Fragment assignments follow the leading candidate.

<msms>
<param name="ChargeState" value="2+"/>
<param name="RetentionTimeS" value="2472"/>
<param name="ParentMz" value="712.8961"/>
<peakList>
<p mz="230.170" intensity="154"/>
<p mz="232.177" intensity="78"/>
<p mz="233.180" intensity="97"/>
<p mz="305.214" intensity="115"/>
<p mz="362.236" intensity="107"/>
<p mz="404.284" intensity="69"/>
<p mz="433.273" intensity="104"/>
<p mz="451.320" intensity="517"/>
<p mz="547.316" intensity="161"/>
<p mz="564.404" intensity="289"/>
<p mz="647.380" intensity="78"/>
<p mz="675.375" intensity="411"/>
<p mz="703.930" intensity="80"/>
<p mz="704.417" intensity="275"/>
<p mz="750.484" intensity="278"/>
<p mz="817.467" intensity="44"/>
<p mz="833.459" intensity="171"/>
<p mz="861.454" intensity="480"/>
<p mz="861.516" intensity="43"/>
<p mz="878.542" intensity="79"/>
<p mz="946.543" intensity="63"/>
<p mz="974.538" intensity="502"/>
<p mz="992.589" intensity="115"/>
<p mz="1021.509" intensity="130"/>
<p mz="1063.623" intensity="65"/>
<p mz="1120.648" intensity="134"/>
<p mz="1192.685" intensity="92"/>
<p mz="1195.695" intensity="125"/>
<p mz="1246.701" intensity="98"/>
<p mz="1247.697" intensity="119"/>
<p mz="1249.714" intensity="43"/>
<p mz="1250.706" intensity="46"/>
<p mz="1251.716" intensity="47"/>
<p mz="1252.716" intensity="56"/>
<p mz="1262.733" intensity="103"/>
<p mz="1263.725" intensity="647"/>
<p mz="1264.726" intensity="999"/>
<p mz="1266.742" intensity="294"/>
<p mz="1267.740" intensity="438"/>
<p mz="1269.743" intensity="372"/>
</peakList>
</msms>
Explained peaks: 1021.509 = y10, 404.284 = b1, 992.589 = b7, 305.214 = tag ion
Possible sequences:
1) [TMTpro]-VATMLATGSNR (prob. 60%)
2) something unlisted (prob. 40%)

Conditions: Taxon: Mus musculus. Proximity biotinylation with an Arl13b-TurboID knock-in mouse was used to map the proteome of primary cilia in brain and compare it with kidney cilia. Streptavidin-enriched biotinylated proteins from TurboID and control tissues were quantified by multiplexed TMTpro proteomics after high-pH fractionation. The sample: extract: streptavidin-enriched biotinylated proteins; fraction: fraction 10. The digesting enzyme was trypsin. Fragmentation was carried out by HCD.